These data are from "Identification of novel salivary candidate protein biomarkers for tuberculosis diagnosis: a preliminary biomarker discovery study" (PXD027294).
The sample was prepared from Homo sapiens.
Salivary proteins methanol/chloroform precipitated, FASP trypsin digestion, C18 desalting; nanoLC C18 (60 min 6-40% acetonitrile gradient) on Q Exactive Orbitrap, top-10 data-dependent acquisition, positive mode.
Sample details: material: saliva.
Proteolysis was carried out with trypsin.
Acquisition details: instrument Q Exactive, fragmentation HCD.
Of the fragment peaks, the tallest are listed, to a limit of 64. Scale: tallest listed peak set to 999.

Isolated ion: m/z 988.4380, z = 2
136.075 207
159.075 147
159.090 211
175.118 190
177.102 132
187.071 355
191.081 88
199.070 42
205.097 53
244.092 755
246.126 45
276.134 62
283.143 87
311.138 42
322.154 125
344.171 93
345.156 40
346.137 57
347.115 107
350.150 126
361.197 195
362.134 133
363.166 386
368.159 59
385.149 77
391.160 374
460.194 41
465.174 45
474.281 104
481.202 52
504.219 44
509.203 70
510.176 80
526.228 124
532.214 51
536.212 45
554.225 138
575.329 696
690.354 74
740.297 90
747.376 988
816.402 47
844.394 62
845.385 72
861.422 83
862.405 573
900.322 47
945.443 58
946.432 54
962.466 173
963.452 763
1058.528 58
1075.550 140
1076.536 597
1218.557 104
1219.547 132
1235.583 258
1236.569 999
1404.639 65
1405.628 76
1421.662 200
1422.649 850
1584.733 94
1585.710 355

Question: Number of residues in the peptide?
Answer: 16 residues.

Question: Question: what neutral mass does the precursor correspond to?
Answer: Evaluating 2 × (m/z − 1.00728) gives 1974.861 Da.

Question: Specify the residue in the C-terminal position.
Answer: R, that is, arginine.

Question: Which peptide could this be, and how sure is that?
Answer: DAGFYWC[Carbamidomethyl]LTN[Deamidated]GDTLWR (0.98)

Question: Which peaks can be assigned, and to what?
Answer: 175.118 y1, 361.197 y2, 474.281 y3, 575.329 y4, 690.354 y5, 747.376 y6, 862.405 y7, 963.452 y8, 1076.536 y9, 1236.569 y10, 1422.649 y11, 1585.710 y12, 187.071 b2, 244.092 b3, 391.160 b4, 554.225 b5, 740.297 b6, 344.171 y2-NH3, 844.394 y7-H2O, 845.385 y7-NH3, 945.443 y8-H2O, 946.432 y8-NH3, 1058.528 y9-H2O, 1218.557 y10-H2O, 1219.547 y10-NH3, 1404.639 y11-H2O, 1405.628 y11-NH3, 536.212 b5-H2O, 159.075 a2, 363.166 a4, 526.228 a5, 177.102 internal GF-CO, 205.097 internal GF, 276.134 internal AGF, 283.143 internal FY-CO, 311.138 internal FY, 322.154 internal YW-CO, 347.115 internal WC[Carbamidomethyl], 350.150 internal YW, 368.159 internal GFY, 510.176 internal YWC[Carbamidomethyl], 136.075 Y immonium, 159.090 W immonium